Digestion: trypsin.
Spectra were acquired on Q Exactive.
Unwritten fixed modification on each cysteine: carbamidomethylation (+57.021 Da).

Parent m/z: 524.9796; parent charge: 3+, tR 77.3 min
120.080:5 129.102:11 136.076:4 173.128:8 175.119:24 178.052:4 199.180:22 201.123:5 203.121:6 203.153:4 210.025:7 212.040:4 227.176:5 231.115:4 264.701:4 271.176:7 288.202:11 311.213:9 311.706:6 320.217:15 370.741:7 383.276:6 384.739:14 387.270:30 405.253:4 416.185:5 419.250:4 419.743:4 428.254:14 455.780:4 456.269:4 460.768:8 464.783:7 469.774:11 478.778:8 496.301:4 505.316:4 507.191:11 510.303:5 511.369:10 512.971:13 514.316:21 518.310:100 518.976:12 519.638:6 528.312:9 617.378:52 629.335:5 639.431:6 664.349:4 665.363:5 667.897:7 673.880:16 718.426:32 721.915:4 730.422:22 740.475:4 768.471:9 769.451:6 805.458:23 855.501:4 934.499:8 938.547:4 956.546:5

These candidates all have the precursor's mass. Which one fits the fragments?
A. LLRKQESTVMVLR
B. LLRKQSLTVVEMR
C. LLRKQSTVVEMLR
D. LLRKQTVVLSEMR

Choose A, LLRKQESTVMVLR. Tally of matched b and y ions: 22 for A, 9 for B, 11 for C and 11 for D.

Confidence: 0.99
Annotated peaks: 175.119 y1, 288.202 y2, 387.270 y3, 518.310 y4, 617.378 y5, 718.426 y6, 805.458 y7, 934.499 y8, 673.880 y11^2+, 730.422 y12^2+, 227.176 b2, 383.276 b3, 511.369 b4, 639.431 b5, 320.217 b5^2+, 768.471 b6, 384.739 b6^2+, 855.501 b7, 428.254 b7^2+, 956.546 b8, 478.778 b8^2+, 528.312 b9^2+, 271.176 y2-17, 665.363 y11-17^2+, 721.915 y12-17^2+, 311.213 b5-18^2+, 311.706 b5-17^2+, 419.250 b7-18^2+, 419.743 b7-17^2+, 938.547 b8-18, 469.774 b8-18^2+, 199.180 a2, 740.475 a6, 518.976 p-18^3+, 173.128 internal TV-28, 201.123 internal TV, 203.121 internal VM-28, 231.115 internal VM